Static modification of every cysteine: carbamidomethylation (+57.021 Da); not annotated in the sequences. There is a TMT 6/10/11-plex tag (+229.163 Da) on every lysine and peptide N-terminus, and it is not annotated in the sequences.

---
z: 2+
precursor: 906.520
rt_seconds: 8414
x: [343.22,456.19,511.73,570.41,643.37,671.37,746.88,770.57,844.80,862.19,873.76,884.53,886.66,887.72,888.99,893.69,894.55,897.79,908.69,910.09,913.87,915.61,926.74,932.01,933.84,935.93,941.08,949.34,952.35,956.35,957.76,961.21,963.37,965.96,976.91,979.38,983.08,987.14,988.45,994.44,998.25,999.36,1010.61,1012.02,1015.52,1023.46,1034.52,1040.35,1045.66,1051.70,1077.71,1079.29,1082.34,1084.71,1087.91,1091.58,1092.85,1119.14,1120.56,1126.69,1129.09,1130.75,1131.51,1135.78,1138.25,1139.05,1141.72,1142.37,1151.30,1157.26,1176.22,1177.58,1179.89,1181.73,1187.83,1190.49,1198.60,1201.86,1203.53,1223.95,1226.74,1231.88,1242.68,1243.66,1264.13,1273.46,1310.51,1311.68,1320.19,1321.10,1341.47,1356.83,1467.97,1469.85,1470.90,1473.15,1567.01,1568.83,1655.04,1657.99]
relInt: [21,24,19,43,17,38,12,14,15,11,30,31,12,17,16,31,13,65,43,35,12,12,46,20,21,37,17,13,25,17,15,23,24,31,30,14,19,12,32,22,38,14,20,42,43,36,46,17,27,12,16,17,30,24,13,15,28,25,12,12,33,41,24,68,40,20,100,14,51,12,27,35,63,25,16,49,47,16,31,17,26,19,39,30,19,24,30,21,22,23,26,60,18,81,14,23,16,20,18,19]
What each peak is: 770.57 y7, 1141.72 y10, 1242.68 y11, 1356.83 y12, 1469.85 y13, 343.22 b1, 570.41 b3, 671.37 b4, 1226.74 b9, 1467.97 b11, 1567.01 b12, 897.79 precursor-H2O++, 1243.66 y11 13C, 1470.90 y13 13C
Hits:
1) ILNTPNCALQIVAR, 99%
Mods: only the fixed ones
Backbone bonds with an ion: 8 of 13
Protein match: Stromal cell-derived factor 1 (CXCL12, P48061)
Organism: Homo sapiens
Precursor neutral mass: 1811.025 Da
Order taken from the database: P5-C7, A8-L9, Q10-I11, A13-R14

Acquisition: Biological source: Homo sapiens. The digestion used trypsin. Spectra from Orbitrap Fusion, fragmentation method CID. Fragments were measured at unit resolution, so match them within 0.5 m/z.